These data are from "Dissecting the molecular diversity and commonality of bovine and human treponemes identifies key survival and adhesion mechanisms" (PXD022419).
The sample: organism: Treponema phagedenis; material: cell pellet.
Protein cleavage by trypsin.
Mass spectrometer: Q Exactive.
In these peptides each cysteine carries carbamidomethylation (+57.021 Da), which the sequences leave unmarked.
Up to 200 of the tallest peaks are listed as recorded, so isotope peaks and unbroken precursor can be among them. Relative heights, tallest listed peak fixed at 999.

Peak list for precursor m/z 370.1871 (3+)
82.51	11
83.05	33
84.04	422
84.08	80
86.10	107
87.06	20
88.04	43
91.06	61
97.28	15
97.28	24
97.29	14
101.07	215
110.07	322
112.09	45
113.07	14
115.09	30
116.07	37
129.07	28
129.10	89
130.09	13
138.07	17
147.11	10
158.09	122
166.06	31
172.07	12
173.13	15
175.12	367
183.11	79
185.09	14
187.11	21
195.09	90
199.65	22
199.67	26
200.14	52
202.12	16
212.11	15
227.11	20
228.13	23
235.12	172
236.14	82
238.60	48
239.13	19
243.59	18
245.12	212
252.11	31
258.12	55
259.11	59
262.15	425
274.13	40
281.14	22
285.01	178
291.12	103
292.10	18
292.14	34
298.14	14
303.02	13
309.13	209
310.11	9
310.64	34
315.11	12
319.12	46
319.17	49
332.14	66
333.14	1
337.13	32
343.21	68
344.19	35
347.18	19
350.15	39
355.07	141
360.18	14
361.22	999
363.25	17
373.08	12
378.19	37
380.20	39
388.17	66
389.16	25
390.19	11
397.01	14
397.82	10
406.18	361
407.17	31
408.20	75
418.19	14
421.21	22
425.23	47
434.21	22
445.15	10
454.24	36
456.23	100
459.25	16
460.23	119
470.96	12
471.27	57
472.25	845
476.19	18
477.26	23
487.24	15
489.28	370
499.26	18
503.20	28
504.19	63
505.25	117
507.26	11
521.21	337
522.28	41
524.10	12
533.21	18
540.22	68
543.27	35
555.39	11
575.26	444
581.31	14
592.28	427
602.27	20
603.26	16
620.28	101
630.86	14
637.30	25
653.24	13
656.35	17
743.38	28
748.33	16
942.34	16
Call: DPHGNVQVSR
Probability correct: 99%
Mods: none
Share of listed intensity explained: 65%
Neutral mass: 1107.539 Da
Residues the ladder does not order: D1-H3
Ion assignments: imm(Q-NH3) at 84.04, imm(N) at 87.06, a1 at 88.04, imm(Q) at 101.07, imm(H) at 110.07, imm(R-NH3) at 112.09, y1-NH3 at 158.09, internal GN at 172.07, y1 at 175.12, a2 at 185.09, internal VS at 187.11, internal HG at 195.09, internal VQ-CO at 200.14, internal VQ at 228.13, internal PH at 235.12, y4-H2O^2 at 236.14, y2-NH3 at 245.12, y2 at 262.15, internal PHG at 292.14, internal HGN at 309.13, b6^2 at 310.64, b3-H2O at 332.14, b3-H2O+i at 333.14, y3-H2O at 343.21, y3-NH3 at 344.19, b3 at 350.15, y3 at 361.22, b4-H2O at 389.16, internal PHGN at 406.18, b4 at 407.17, internal HGNV at 408.20, y4-H2O at 471.27, y4-NH3 at 472.25, y4 at 489.28, b5-H2O at 503.20, b5-NH3 at 504.19, internal PHGNV at 505.25, b5 at 521.21, b6-H2O at 602.27, b6-NH3 at 603.26, b6 at 620.28, b7 at 748.33
Looks chimeric with: HNLSLSHGSR [z=3] - b2 at 252.11, y3 at 319.17, y4 at 456.23, y5 at 543.27, y6 at 656.35, y7 at 743.38